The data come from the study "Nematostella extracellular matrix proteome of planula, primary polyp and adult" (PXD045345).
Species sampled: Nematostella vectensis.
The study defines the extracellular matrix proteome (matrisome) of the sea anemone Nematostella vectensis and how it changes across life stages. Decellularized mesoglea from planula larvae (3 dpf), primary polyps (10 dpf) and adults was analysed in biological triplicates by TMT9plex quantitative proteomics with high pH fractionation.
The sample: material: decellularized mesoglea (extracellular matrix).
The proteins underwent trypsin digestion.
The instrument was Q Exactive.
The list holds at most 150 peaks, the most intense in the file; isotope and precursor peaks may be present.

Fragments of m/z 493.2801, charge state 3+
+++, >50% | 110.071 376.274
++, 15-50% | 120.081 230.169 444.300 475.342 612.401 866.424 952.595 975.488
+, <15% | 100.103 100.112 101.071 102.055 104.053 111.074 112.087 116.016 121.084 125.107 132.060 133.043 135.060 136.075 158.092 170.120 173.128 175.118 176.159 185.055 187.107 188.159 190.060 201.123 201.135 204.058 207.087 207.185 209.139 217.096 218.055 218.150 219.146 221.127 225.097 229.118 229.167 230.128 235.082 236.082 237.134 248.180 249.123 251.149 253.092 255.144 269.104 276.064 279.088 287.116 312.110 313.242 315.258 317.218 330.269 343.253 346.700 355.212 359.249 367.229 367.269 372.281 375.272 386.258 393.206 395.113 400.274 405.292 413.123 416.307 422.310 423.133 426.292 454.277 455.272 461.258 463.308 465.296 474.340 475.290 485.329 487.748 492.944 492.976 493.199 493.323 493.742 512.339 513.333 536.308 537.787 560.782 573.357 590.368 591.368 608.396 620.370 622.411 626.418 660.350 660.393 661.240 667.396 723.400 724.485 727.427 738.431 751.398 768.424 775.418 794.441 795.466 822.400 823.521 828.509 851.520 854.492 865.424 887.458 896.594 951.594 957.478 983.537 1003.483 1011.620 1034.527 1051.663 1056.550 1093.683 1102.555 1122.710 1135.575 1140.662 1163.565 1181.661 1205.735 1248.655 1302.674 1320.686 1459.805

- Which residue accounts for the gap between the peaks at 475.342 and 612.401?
  Spacing 137.059 -> histidine (H), residue mass 137.059.

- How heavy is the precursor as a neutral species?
  Using (m/z − 1.00728) × 3, the mass is 1476.818 Da.

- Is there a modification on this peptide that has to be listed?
  Yes, the peptide bears a TMT 6/10/11-plex tag on the N-terminus, carbamidomethylation on C4 and a TMT 6/10/11-plex tag on K8.

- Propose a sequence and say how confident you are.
  (tmt)-LTFC(cam)DHVK(tmt)
Confidence in the match: 99%

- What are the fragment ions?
  376.27  y1
475.34  y2
612.40  y3
727.43  y4
887.46  y5
1034.53  y6
1135.58  y7
343.25  b1
444.30  b2
591.37  b3
751.40  b4
866.42  b5
1003.48  b6
1102.56  b7
359.25  y1-NH3
355.21  y4-H2O^2
426.29  b2-H2O
573.36  b3-H2O
315.26  a1
416.31  a2
723.40  a4
975.49  a6
209.14  int. HV-CO
221.13  int. TF-CO
225.10  int. DH-CO
237.13  int. HV
249.12  int. TF
253.09  int. DH
276.06  int. C(cam)D
413.12  int. C(cam)DH
423.13  int. FC(cam)D
110.07  Imm-H
120.08  Imm-F
133.04  Imm-C(cam)
230.17  whole tag
111.07  Imm-H M+1
121.08  Imm-F M+1

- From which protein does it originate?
  Uncharacterized protein (NEMVEDRAFT_v1g127054, A7SQ28), residues 672 to 679; the same sequence is also encoded elsewhere (other genes: 1).